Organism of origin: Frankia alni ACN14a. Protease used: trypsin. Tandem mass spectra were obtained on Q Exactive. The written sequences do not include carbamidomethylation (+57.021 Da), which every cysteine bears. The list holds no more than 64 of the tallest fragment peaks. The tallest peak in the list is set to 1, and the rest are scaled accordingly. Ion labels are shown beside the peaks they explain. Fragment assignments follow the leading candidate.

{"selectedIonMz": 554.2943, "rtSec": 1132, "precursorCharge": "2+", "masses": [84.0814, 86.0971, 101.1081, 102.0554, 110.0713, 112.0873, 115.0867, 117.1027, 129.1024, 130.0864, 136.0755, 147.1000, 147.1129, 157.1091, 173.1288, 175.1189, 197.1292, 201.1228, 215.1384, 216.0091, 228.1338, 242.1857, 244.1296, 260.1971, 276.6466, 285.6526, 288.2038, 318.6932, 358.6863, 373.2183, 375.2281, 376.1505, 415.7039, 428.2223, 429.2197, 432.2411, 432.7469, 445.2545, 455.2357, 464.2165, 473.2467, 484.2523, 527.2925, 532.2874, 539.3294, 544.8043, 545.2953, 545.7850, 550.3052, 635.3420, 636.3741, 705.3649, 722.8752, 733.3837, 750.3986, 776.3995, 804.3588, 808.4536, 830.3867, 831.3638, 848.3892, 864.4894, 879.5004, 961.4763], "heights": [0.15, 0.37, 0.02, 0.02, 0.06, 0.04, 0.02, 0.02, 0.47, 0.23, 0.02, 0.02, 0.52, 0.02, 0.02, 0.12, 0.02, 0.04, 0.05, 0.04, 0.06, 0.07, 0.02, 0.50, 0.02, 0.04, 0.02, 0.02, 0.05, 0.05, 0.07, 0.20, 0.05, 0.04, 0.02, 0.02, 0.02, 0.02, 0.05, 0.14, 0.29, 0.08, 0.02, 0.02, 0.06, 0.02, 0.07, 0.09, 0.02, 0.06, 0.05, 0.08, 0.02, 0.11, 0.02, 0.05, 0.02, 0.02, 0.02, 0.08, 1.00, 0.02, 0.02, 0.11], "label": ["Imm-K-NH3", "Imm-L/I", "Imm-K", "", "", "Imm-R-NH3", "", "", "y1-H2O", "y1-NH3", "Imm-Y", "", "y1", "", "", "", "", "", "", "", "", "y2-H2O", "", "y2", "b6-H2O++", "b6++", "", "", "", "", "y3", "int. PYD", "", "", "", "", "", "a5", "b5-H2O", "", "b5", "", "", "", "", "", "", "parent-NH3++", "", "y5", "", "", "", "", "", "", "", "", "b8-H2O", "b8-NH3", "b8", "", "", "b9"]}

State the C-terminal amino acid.
That is lysine (K).

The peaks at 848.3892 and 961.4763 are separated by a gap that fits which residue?
Subtraction gives 113.0871, which matches the residue mass of leucine or isoleucine (L/I) (113.0841).

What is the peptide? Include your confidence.
1) RGSATPYDLK (0.99)

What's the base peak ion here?
The annotation at m/z 848.3892 is b8, which stands for the first 8 residues (RGSATPYD), charge 1+.